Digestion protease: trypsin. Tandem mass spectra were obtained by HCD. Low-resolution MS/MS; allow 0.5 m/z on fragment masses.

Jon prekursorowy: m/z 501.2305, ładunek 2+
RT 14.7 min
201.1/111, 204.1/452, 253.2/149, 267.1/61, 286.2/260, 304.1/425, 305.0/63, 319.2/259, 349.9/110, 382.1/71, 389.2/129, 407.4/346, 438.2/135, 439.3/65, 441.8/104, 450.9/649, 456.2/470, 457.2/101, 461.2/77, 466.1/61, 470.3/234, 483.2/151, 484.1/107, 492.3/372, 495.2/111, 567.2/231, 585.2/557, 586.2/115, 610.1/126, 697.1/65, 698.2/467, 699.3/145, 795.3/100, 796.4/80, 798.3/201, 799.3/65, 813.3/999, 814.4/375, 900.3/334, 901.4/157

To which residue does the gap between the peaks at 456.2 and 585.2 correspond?
It works out to 129.0, which fits glutamate (E) (residue mass 129.0).

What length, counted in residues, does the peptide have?
Peptide length = 9 residues.

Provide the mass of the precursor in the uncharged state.
M = (m/z − 1.00728) × 2 = 1000.446 Da.

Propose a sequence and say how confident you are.
1) TSDIEHDGK - 0.99

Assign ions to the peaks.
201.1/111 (unassigned), 204.1/452 (y2), 253.2/149 (unassigned), 267.1/61 (unassigned), 286.2/260 (b3-18), 304.1/425 (b3), 305.0/63 (unassigned), 319.2/259 (y3), 349.9/110 (y6^2), 382.1/71 (unassigned), 389.2/129 (a4), 407.4/346 (y7^2), 438.2/135 (y4-18), 439.3/65 (unassigned), 441.8/104 (y8-18^2), 450.9/649 (y8^2), 456.2/470 (y4), 457.2/101 (y4 isotope), 461.2/77 (unassigned), 466.1/61 (unassigned), 470.3/234 (unassigned), 483.2/151 (unassigned), 484.1/107 (unassigned), 492.3/372 (p-18^2), 495.2/111 (unassigned), 567.2/231 (y5-18), 585.2/557 (y5), 586.2/115 (y5 isotope), 610.1/126 (unassigned), 697.1/65 (unassigned), 698.2/467 (y6), 699.3/145 (y6 isotope), 795.3/100 (y7-18), 796.4/80 (unassigned), 798.3/201 (b7), 799.3/65 (b7 isotope), 813.3/999 (y7), 814.4/375 (y7 isotope), 900.3/334 (y8), 901.4/157 (y8 isotope)

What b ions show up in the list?
b3 and b7.

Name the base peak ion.
Peak m/z 813.3 -> y7: the last 7 residues (DIEHDGK), charge 1+.